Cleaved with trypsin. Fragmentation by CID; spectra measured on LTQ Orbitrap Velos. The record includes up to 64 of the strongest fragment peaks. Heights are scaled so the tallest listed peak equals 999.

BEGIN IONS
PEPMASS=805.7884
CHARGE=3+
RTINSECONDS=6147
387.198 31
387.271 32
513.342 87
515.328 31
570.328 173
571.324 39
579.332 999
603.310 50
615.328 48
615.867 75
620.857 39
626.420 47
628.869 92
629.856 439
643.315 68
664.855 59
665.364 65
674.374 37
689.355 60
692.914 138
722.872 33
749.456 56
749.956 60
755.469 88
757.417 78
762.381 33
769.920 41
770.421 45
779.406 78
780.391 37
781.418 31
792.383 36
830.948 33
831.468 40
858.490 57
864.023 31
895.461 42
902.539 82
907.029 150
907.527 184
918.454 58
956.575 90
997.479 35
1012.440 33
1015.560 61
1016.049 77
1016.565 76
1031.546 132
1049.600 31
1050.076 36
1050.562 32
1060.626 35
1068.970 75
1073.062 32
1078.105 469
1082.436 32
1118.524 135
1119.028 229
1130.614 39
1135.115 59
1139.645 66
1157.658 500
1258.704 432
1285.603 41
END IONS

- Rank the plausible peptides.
  * FLGGEVSEVLKVPGTFEIPLGVK	almost certain

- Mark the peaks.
  579.332 (y(11)(2+)), 1157.658 (y(11)), 1078.105 (y(21)(2+)), 629.856 (b(12)(2+)), 1258.704 (b(12)), 907.527 (y(17)(2+) M+1), 570.328 (y(11)-H2O(2+)), 907.029 (y(17)(2+)), 692.914 (y(13)(2+)), 1031.546 (b(10)), 628.869 (y(12)(2+)), 956.575 (y(18)(2+)), 755.469 (y(7)), 513.342 (y(5)), 902.539 (y(8)), 757.417 (b(15)(2+)), 1139.645 (y(11)-H2O), 749.956 (y(14)(2+) M+1), 1135.115 (b(22)(2+)), 918.454 (b(9)), 749.456 (y(14)(2+)), 603.310 (b(6)), 626.420 (y(6)), 895.461 (b(17)(2+)), 571.324 (b(11)-H2O(2+)), 620.857 (b(12)-H2O(2+)), 830.948 (b(16)(2+)), 1049.600 (y(20)(2+))

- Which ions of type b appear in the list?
  b6, b9, b10, b12, b15, b16, b17 and b22.

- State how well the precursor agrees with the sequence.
  Referenced to the computed m/z of 805.7893, the error is -1.1 ppm.